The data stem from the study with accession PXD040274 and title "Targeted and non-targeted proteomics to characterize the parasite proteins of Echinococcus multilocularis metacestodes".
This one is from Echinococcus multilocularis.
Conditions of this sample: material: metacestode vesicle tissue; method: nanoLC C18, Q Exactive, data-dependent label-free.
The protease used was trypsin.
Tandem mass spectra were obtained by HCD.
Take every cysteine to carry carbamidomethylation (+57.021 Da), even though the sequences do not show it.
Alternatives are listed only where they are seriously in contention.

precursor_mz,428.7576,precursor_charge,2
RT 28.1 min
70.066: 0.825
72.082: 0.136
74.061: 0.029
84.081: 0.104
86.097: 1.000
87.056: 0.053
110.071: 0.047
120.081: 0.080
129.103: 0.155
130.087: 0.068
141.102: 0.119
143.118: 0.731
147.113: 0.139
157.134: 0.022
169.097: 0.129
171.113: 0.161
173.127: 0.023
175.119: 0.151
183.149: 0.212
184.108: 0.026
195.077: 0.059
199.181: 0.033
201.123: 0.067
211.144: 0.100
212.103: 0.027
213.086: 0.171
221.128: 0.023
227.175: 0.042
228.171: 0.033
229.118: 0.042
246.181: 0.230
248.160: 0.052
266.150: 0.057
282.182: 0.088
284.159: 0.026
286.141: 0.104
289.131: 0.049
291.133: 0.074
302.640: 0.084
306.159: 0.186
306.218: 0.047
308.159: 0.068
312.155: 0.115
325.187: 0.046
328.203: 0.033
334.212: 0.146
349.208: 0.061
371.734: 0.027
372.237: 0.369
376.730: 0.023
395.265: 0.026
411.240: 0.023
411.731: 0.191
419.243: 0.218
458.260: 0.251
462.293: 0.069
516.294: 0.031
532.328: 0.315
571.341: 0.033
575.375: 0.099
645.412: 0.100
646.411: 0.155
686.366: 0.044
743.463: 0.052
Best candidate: NPILIMR
Estimated confidence: 0.99
Modified residues: none
Molecular formula: C38H69N11O9S
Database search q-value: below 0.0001
Observed mass: 855.501 Da
Residues the ladder does not order: none
Interpreted peaks:
70.066: 0.825 imm P
72.082: 0.136 ?
74.061: 0.029 ?
84.081: 0.104 ?
86.097: 1.000 imm L/I
87.056: 0.053 a1
110.071: 0.047 ?
120.081: 0.080 ?
129.103: 0.155 ?
130.087: 0.068 ?
141.102: 0.119 ?
143.118: 0.731 ?
147.113: 0.139 ?
157.134: 0.022 ?
169.097: 0.129 ?
171.113: 0.161 ?
173.127: 0.023 ?
175.119: 0.151 y1
183.149: 0.212 ?
184.108: 0.026 a2
195.077: 0.059 b2-NH3
199.181: 0.033 ?
201.123: 0.067 ?
211.144: 0.100 ?
212.103: 0.027 b2
213.086: 0.171 ?
221.128: 0.023 ?
227.175: 0.042 ?
228.171: 0.033 ?
229.118: 0.042 ?
246.181: 0.230 ?
248.160: 0.052 ?
266.150: 0.057 ?
282.182: 0.088 ?
284.159: 0.026 ?
286.141: 0.104 ?
289.131: 0.049 y2-NH3
291.133: 0.074 ?
302.640: 0.084 ?
306.159: 0.186 y2
306.218: 0.047 ?
308.159: 0.068 b3-NH3
312.155: 0.115 ?
325.187: 0.046 b3
328.203: 0.033 ?
334.212: 0.146 ?
349.208: 0.061 ?
371.734: 0.027 y6^2+
372.237: 0.369 ?
376.730: 0.023 ?
395.265: 0.026 ?
411.240: 0.023 ?
411.731: 0.191 ?
419.243: 0.218 y3
458.260: 0.251 ?
462.293: 0.069 ?
516.294: 0.031 ?
532.328: 0.315 y4
571.341: 0.033 ?
575.375: 0.099 ?
645.412: 0.100 y5
646.411: 0.155 ?
686.366: 0.044 ?
743.463: 0.052 ?
Apparently also in the isolation window: LPAILTTK (2+, m/z 428.78): y1 147.11, b2 211.14, y2 248.16, b3 282.18, y3 349.21, b4 395.27, y4 462.29, y5 575.38, y6 646.41, y7 743.46